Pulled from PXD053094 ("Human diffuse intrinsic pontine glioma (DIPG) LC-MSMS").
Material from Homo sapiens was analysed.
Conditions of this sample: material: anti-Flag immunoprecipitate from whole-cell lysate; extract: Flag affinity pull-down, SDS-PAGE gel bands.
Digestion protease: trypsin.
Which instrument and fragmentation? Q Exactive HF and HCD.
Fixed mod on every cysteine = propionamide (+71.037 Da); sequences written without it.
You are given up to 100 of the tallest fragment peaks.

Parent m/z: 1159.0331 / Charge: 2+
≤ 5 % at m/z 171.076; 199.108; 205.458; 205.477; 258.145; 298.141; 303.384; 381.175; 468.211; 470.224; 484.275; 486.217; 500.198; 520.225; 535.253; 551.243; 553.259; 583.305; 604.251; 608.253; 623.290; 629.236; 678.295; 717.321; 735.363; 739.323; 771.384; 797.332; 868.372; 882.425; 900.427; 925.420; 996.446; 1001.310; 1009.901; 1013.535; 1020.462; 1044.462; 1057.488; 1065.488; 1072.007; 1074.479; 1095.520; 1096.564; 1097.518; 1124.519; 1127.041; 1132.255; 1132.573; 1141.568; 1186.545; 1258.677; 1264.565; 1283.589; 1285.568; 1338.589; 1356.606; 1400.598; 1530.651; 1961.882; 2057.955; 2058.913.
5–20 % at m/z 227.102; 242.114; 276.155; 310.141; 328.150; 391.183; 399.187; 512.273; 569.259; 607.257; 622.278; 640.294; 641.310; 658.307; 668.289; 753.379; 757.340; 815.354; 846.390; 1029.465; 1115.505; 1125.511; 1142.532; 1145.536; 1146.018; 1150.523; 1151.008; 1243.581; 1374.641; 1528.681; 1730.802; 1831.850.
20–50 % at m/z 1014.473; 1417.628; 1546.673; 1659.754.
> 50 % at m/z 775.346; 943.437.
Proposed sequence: STAPETAIECTQAPAPASEDEK (confidence 99%)
Modifications: only the fixed ones; Chemical formula: C95H153N25O40S; Monoisotopic mass: 2316.0427 Da; Precursor mass error: +3.8 ppm; Intensity explained: 77%; Cleavages seen: 18 of 21; Protein: Chromodomain-helicase-DNA-binding protein 4 (CHD4, Q14839); Position in protein: 1585-1606; Organism: Homo sapiens; Observed mass: 2316.052 Da; Residues whose order the peaks leave open: T2-A3, P4-E5, E21-K22
Ion assignments:
- y2, 276.16
- y3, 391.18
- y4, 520.23
- y5, 607.26
- y6, 678.30
- y7, 775.35
- y8, 846.39
- y9, 943.44
- y10, 1014.47
- y11, 1142.53
- y12, 1243.58
- y13, 1417.63
- y14, 1546.67
- y15, 1659.75
- y16, 1730.80
- y17, 1831.85
- y19, 2057.96
- y19^2, 1029.47
- y21^2, 1115.51
- b5, 486.22
- b7, 658.31
- b8, 771.38
- b9, 900.43
- b10, 1074.48
- y2-18, 258.15
- y7-18, 757.34
- y9-18, 925.42
- y11-18, 1124.52
- y11-17, 1125.51
- y13-17, 1400.60
- y19-18^2, 1020.46
- b2-18, 171.08
- b3-18, 242.11
- b5-18, 468.21
- b6-18, 569.26
- b7-18, 640.29
- b8-18, 753.38
- b9-18, 882.43
- b12-18, 1285.57
- b13-18, 1356.61
- prec-17^2, 1150.52
- internal PE-28, 199.11
- internal PE, 227.10
- internal APE, 298.14
- internal PET-18, 310.14
- internal PET, 328.15
- internal TAPE, 399.19
- internal PASED, 500.20
- internal PETAI, 512.27
- internal PAPASE, 553.26
- internal PETAIE, 641.31